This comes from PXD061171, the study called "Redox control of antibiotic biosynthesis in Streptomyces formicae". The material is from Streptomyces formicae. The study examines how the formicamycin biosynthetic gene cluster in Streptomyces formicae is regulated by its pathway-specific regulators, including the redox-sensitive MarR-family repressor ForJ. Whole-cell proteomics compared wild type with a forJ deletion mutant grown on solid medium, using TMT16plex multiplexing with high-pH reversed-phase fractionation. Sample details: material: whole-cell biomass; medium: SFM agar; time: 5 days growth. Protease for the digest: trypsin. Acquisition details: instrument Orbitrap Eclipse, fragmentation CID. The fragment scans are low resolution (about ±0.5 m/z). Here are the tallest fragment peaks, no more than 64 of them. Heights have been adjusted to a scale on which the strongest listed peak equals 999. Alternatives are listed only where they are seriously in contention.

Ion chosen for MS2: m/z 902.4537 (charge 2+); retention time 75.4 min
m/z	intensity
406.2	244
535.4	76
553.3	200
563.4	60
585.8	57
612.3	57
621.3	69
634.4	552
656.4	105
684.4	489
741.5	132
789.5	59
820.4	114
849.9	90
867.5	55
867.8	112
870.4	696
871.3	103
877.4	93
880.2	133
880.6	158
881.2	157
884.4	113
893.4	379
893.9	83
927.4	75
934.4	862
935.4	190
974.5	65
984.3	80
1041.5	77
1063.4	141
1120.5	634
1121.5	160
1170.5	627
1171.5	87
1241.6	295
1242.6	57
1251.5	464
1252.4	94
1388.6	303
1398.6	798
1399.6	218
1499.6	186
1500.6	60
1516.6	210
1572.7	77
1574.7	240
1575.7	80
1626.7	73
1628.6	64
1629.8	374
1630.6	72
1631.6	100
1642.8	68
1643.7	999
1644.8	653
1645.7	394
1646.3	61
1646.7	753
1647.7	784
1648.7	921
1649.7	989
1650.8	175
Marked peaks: 563.4 [y(4)+] | 634.4 [y(5)+] | 820.4 [y(7)+] | 877.4 [y(8)+] | 934.4 [y(9)+] | 1063.4 [y(10)+] | 1120.5 [y(11)+] | 1251.5 [y(12)+] | 1398.6 [y(13)+] | 406.2 [b(1)+] | 553.3 [b(2)+] | 684.4 [b(3)+] | 741.5 [b(4)+] | 870.4 [b(5)+] | 927.4 [b(6)+] | 984.3 [b(7)+] | 1041.5 [b(8)+] | 1170.5 [b(9)+] | 1241.6 [b(10)+] | 1388.6 [b(11)+] | 1516.6 [b(12)+] | 1629.8 [b(13)+] | 535.4 [b(2)-H2O+] | 1499.6 [b(12)-NH3+] | 656.4 [a(3)+] | 893.4 [p-H2O++] | 871.3 [b(5)+ isotope] | 935.4 [y(9)+ isotope] | 1121.5 [y(11)+ isotope] | 1171.5 [b(9)+ isotope] | 1242.6 [b(10)+ isotope] | 1252.4 [y(12)+ isotope] | 1399.6 [y(13)+ isotope] | 1500.6 [b(12)-NH3+ isotope] | 1630.6 [b(13)+ isotope]
Call: [+304.2071]-TFMGEGGGEAFQIR
Posterior probability: 0.65
Runners-up: [+304.2071]-TFMGEGGGEAFQLR, 0.30
Measured neutral mass: 1802.893 Da